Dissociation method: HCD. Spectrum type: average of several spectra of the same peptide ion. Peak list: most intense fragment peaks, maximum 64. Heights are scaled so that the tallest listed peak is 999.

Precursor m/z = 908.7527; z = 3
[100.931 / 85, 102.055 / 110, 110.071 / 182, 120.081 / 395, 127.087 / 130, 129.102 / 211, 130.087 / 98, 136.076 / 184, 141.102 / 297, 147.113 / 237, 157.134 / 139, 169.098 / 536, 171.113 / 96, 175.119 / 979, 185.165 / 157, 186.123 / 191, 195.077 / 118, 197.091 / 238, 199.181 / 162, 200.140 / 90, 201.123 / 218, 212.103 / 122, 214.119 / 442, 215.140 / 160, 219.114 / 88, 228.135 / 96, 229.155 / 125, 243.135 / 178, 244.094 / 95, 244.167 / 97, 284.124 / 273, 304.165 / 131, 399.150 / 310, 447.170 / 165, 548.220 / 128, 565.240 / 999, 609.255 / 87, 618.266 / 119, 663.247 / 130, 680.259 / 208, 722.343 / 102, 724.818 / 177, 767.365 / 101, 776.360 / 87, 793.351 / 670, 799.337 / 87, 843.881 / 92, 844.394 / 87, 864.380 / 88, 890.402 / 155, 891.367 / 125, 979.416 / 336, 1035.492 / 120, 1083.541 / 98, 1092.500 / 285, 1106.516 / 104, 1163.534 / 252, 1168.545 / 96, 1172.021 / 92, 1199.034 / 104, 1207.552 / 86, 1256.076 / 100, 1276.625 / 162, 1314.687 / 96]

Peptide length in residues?
It has 24 residues.

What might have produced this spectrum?
VNPADDIEVINTELALADLDTC[Carbamidomethyl]ER plus a potassium ion in place of a proton (+37.956 Da), site not determined
Match confidence: high
Runners-up: -

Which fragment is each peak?
| m/z | ion |
|---|---|
| 102.06 | immonium E |
| 141.10 | PA-CO internal |
| 169.10 | PA internal |
| 175.12 | y1 |
| 186.12 | a2 |
| 197.09 | b2-NH3 |
| 200.14 | IN-CO internal |
| 212.10 | NP internal |
| 214.12 | b2 |
| 215.14 | EL-CO internal |
| 228.14 | IN internal |
| 243.14 | EL internal |
| 284.12 | PAD internal |
| 304.17 | y2 |
| 399.15 | PADD internal |
| 447.17 | y3-NH3 |
| 548.22 | y4-NH3 |
| 565.24 | y4 |
| 663.25 | y5-NH3 |
| 680.26 | y5 |
| 793.35 | y6 |
| 979.42 | y8 |
| 1092.50 | y9 |
| 1163.53 | y10 |
| 1172.02 | y20(2+) |
| 1199.03 | y21-NH3(2+) |
| 1207.55 | y21(2+) |
| 1256.08 | y22(2+) |
| 1276.63 | y11 |